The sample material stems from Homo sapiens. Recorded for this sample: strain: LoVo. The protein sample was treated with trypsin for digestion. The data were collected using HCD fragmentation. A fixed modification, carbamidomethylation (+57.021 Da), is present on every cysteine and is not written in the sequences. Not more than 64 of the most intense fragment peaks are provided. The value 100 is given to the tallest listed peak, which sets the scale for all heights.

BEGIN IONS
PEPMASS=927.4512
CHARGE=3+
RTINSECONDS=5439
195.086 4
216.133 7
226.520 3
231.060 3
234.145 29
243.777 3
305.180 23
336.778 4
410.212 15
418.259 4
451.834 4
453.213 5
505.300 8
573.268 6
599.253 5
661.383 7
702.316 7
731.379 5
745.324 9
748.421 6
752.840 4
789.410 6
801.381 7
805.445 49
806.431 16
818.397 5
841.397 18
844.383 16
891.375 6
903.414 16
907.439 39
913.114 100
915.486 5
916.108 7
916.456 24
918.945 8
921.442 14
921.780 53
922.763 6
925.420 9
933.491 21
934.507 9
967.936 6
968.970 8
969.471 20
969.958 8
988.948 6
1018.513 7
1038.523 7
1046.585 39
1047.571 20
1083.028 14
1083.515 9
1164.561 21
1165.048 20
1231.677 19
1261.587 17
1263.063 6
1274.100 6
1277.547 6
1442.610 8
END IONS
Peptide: [Carbamyl]-SKGHYEVTGSDDETGKLQGSGVSLASK
Conf.: very high, 99%
PTMs: carbamylation on the N-terminus
Precursor error: +2.1 ppm
Intensity explained: 53%
Cleavages seen: 15 of 26
Organism: Homo sapiens
Measured neutral mass: 2779.332 Da
Stretches of unproven order: S1-K2, G3-H4, T8-T14, G15-K16, G21-V22, S26-K27
Annotation: 195.09 = int. GH | 216.13 = y2-H2O | 231.06 = int. DD | 234.15 = y2 | 305.18 = y3 | 418.26 = y4 | 453.21 = b4 | 505.30 = y5 | 599.25 = b5-NH3 | 661.38 = y7 | 731.38 = y8-NH3 | 745.32 = b6 | 748.42 = y8 | 805.45 = y9 | 841.40 = y25+++ | 844.38 = b7 | 915.49 = y10-H2O | 916.46 = y10-NH3 | 921.44 = parent-H2O+++ | 921.78 = parent-NH3+++ | 933.49 = y10 | 968.97 = y20++ | 1018.51 = y21++ | 1046.59 = y11 | 1083.03 = y22++ | 1164.56 = y23++ | 1231.68 = y13 | 1261.59 = y25++ | 1274.10 = b25++